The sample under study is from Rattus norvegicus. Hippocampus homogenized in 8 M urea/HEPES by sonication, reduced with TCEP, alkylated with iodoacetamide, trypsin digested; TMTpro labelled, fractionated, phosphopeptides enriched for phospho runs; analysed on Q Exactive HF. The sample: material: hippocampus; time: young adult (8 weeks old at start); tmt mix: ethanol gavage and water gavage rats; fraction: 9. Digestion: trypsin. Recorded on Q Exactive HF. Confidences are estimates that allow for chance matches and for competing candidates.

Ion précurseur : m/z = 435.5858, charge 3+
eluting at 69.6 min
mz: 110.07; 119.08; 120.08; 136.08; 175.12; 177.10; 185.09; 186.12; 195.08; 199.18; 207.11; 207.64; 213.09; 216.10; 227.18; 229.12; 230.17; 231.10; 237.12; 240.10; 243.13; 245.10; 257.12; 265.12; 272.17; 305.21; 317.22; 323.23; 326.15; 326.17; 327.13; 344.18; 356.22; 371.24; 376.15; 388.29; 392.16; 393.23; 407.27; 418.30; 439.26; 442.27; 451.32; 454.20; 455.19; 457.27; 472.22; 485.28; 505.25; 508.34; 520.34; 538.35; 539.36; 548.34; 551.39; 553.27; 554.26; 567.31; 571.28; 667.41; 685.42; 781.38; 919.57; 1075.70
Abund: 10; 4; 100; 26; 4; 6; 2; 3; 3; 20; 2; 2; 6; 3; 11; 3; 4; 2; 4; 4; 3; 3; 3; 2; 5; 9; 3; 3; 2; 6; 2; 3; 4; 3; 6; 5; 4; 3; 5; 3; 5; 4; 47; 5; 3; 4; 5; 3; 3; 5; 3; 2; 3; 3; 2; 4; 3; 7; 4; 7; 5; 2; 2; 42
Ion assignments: 120.08 [immonium F] | 136.08 [immonium Y] | 199.18 [a2] | 213.09 [int(ET-H2O)] | 227.18 [b2] | 231.10 [int(ET)] | 237.12 [int(TY-CO)] | 243.13 [int(IE)] | 265.12 [int(TY)] | 305.21 [cleaved tag] | 326.17 [int(IET-H2O)] | 344.18 [int(IET)] | 356.22 [b3] | 439.26 [b4-H2O] | 451.32 [y1] | 457.27 [b4] | 520.34 [y2-H2O] | 538.35 [y2] | 667.41 [y3-H2O] | 685.42 [y3]
Match: LIETYFSK[TMTpro], 99%
Mods: a TMTpro tag on K8; Molecular formula: C56[13C]7H98N10[15N]2O17; Calculated mass: 1303.7348 Da; Mass error: +0.6 ppm; Share of listed intensity explained: 57%; Bond coverage: 6 of 7; Observed mass: 1303.736 Da